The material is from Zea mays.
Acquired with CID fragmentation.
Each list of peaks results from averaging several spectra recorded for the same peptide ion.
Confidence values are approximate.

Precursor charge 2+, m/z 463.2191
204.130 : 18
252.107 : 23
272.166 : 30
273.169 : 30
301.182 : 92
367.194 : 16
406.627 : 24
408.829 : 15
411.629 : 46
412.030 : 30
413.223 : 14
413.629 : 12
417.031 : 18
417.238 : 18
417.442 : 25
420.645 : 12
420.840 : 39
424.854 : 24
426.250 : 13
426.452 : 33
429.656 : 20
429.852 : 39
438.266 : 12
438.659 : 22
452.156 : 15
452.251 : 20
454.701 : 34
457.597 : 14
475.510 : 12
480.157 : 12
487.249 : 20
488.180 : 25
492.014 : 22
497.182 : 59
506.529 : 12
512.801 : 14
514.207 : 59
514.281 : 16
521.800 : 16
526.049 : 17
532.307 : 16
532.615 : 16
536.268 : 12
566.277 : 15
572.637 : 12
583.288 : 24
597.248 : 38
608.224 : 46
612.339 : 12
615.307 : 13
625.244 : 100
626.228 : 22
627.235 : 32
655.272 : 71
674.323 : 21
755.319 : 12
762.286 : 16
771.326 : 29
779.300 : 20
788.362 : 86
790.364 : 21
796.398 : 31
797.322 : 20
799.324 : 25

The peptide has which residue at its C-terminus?
K = lysine.

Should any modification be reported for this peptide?
None to report.

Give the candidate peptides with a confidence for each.
HNMNQPGK
Estimated probability: 99%

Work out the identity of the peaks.
204.13: y2; 301.18: y3; 674.32: y6; 788.36: y7; 252.11: b2; 497.18: b4; 625.24: b5; 779.30: b7; 771.33: y7-NH3; 480.16: b4-NH3; 608.22: b5-NH3; 762.29: b7-NH3; 597.25: a5; 454.70: p-NH3++; 488.18: int NMNQ

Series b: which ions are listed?
b2, b4, b5 and b7.

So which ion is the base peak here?
Assignment for m/z 625.244: b5, i.e. the first 5 residues (HNMNQ), charge 1+.

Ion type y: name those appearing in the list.
y2, y3, y6 and y7.